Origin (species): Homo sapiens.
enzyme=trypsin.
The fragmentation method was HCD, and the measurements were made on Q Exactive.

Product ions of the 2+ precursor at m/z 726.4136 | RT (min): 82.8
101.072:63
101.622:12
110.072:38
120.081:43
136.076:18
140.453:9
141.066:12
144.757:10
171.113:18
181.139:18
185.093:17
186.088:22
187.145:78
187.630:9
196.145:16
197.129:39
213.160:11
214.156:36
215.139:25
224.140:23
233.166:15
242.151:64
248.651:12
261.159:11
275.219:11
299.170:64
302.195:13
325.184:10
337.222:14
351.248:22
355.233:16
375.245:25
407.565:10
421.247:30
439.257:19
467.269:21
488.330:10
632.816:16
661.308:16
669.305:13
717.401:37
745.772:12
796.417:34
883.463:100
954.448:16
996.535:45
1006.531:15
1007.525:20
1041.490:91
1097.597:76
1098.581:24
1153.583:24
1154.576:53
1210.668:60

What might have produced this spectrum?
QLLTLSSELSQAR[+6.0201]
How sure: confident, 99%
Next best: none found

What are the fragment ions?
101.072 [a1], 181.139 [y1], 187.145 [int. LT-CO], 197.129 [int. LT-H2O], 214.156 [a2], 215.139 [int. LT], 224.140 [b2-H2O], 242.151 [b2], 337.222 [b3-H2O], 355.233 [b3], 439.257 [b4-NH3], 467.269 [y4], 717.401 [precursor-H2O^2], 796.417 [y7], 883.463 [y8], 996.535 [y9], 1097.597 [y10], 1210.668 [y11]

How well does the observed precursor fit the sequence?
We calculate m/z 726.4116, so the error is +2.7 ppm.